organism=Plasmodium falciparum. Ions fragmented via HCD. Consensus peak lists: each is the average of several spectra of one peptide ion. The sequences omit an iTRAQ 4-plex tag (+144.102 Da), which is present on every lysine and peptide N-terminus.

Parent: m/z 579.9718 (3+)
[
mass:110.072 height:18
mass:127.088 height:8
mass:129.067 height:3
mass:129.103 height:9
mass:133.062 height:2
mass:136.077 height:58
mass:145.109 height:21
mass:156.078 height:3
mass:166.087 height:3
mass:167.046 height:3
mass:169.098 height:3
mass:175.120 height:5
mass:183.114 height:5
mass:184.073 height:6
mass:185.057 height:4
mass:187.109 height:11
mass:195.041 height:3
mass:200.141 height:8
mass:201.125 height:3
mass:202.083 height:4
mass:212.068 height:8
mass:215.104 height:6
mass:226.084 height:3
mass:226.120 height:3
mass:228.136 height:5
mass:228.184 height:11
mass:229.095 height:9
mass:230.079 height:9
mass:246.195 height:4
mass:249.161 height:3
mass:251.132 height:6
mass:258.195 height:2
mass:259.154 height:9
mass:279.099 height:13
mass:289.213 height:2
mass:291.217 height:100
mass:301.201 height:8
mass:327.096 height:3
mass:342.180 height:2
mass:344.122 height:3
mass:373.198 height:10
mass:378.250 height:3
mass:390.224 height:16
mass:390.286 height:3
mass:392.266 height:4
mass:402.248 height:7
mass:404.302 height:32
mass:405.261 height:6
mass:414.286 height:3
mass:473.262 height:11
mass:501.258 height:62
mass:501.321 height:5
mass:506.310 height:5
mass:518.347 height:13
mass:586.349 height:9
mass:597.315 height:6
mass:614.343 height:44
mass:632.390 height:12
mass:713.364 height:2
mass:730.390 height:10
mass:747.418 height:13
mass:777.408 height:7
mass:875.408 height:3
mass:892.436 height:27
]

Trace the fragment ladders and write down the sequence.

The precursor at m/z 579.9718, charge 3+, has a neutral mass of 1736.894 Da.

y ladder, read from the C-terminal end, beginning with water plus a proton (19.018):
y1 291.217: +272.199 = K(+144.10)
y2 404.302: +113.085 = L/I
y3 518.347: +114.045 = N
y4 632.390: +114.043 = N
y5 747.418: +115.028 = D
Taking the last y ion from MH+ leaves 990.48 = an unread stretch

Here is the b series, read from the N-terminus and starting from a proton (1.007):
b1 259.154: +258.147 = N with the terminal +144.10
b2 373.198: +114.044 = N
b3 501.258: +128.060 = Q
b4 614.343: +113.085 = L/I
b5 777.408: +163.065 = Y
b6 892.436: +115.028 = D

Given the precursor mass, the b ion at 892.436 and the y ion at 747.418 break bonds that are 99.05 apart: V

The spectrum matches NNQLYDVDNNLK, whose calculated mass is 1736.894 Da. The mass differences alone cannot distinguish L from I.

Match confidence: very high
Peak identities:
* 136.077 = immonium Y
* 145.109 = tag ion
* 187.109 = internal DV-CO
* 200.141 = internal NL-CO
* 202.083 = internal DN-CO
* 215.104 = internal DV
* 228.136 = internal NL
* 229.095 = internal NN
* 230.079 = internal DN
* 259.154 = b1+
* 279.099 = internal YD
* 291.217 = y1+
* 342.180 = internal NNL
* 344.122 = internal DNN
* 373.198 = b2+
* 404.302 = y2+
* 473.262 = a3+
* 501.258 = b3+
* 501.321 = y3-NH3+
* 518.347 = y3+
* 586.349 = a4+
* 597.315 = b4-NH3+
* 614.343 = b4+
* 632.390 = y4+
* 730.390 = y5-NH3+
* 747.418 = y5+
* 777.408 = b5+
* 875.408 = b6-NH3+
* 892.436 = b6+